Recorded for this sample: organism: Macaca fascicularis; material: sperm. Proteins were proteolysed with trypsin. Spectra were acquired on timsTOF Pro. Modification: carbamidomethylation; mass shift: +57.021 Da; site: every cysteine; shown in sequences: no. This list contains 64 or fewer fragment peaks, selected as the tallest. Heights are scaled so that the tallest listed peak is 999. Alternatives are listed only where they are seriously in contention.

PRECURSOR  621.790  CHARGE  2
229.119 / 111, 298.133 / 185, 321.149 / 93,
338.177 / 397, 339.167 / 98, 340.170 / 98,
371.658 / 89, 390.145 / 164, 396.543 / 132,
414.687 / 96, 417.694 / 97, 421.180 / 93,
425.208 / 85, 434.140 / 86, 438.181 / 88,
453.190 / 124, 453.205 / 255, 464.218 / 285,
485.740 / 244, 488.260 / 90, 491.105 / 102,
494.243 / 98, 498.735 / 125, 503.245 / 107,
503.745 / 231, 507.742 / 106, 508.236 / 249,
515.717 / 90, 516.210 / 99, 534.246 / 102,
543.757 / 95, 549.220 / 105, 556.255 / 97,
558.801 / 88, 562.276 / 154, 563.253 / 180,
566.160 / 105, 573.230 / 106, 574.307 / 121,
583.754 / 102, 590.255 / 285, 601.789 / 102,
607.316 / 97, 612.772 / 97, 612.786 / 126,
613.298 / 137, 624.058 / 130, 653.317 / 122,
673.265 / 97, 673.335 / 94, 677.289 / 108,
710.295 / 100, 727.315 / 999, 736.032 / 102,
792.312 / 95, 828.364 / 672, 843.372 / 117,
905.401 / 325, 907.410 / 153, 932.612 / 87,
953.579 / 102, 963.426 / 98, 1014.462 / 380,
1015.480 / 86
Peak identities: b2 229.12; b3-H2O 298.13; y2-NH3 321.15; y2 338.18; internal HHD 390.15; y6 2+ 414.69; internal SVTH 425.21; y3 453.21; y7 2+ 464.22; y8-H2O 2+ 498.74; y8 2+ 507.74; y9-H2O 2+ 563.25; y4-NH3 573.23; y4 590.26; parent-H2O 2+ 612.79; b6 653.32; y5-NH3 710.30; y5 727.32; y6 828.36; b8 905.40; y8 1014.46
What it could be:
#1 VESVTHHDYR | 0.99
PTMs: none
Theoretical neutral mass: 1241.5789 Da
Bond coverage: 7 of 9
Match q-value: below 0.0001
Neutral mass: 1241.565 Da
Order not fixed by the main ion series: V1-E2, Y9-R10